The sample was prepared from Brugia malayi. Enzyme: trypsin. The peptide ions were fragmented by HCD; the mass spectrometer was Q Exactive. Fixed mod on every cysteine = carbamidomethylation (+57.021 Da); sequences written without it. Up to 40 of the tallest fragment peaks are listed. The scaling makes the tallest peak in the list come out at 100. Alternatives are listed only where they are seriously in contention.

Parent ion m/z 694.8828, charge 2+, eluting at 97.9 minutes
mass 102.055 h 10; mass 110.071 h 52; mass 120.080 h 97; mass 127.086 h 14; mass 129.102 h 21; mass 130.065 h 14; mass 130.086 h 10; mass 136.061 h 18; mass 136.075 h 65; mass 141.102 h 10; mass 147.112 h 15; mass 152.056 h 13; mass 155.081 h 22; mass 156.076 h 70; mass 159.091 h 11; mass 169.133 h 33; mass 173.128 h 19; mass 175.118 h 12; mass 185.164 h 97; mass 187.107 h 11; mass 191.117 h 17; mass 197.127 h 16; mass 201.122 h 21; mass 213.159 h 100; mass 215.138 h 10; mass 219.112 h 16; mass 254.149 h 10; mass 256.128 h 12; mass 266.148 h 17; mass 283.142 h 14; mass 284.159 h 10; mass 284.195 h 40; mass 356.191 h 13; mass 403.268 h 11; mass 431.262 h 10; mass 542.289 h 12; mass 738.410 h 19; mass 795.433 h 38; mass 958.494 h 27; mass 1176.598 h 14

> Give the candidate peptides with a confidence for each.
{"VLAFYGPVSVSLH": "99%"}

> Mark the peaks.
y1+ +H (156.08) | y3+ +SL (356.19) | y5+ +SV (542.29) | y7+ +PV (738.41) | y8+ +G (795.43) | y9+ +Y (958.49) | y11+ +AF (1176.60) | b2+ +VL (213.16) | b3+ +A (284.20) | b4+ +F (431.26) | a2+ (185.16) | a4+ (403.27) | int(GP-CO) (127.09) | int(GP) (155.08) | int(PV-CO) (169.13) | int(SL-CO) (173.13) | int(VS) (187.11) | int(AF-CO) (191.12) | int(PV) (197.13) | int(SL) (201.12) | int(AF) (219.11) | int(GPV) (254.15) | int(PVS-H2O) (266.15) | int(PVS) (284.16) | Imm-H (110.07) | Imm-F (120.08) | Imm-Y (136.08)

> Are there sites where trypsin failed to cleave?
No, none.

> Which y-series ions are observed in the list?
y1, y3, y5, y7, y8, y9 and y11.

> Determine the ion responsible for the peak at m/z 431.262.
Peak at m/z 431.262, assigned b4+: the first 4 residues (VLAF), charge 1+.

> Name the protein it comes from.
BMA-CPL-2, isoform b (Bma-cpl-2, A0A0J9Y553), residues 260 to 272 (other genes whose proteins hold it: 1).